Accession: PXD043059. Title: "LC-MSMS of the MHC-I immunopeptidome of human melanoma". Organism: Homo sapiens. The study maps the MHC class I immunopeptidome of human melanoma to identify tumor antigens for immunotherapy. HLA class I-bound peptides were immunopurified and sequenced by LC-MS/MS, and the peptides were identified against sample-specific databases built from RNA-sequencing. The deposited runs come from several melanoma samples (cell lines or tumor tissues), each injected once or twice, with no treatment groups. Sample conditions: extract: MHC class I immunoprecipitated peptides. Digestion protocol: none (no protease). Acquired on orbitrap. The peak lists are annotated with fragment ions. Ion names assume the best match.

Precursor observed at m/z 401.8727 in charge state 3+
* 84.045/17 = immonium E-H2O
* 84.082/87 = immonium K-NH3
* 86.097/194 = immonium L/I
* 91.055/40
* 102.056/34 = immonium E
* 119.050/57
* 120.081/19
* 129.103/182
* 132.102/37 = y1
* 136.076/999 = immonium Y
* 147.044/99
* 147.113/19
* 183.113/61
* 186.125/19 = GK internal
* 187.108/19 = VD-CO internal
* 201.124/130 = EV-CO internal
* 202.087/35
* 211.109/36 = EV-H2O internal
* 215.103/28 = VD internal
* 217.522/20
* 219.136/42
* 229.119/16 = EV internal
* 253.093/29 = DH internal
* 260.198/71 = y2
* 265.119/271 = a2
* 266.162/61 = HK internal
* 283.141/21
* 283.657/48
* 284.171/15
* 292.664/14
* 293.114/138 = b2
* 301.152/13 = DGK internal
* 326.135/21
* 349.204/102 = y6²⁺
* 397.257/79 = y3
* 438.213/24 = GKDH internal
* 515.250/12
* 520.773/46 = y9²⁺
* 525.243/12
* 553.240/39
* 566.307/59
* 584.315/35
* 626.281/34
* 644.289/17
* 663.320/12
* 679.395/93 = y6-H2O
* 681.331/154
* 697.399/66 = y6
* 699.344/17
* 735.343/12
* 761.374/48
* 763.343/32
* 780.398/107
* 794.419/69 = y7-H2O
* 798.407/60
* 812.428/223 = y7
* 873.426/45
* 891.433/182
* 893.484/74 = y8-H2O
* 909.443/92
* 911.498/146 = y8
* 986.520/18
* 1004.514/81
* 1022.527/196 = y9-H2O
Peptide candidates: {"YEVDGKDHKI": "very strong, 99%"}
Precursor error: +2.6 ppm
Backbone bonds with an ion: 7 of 9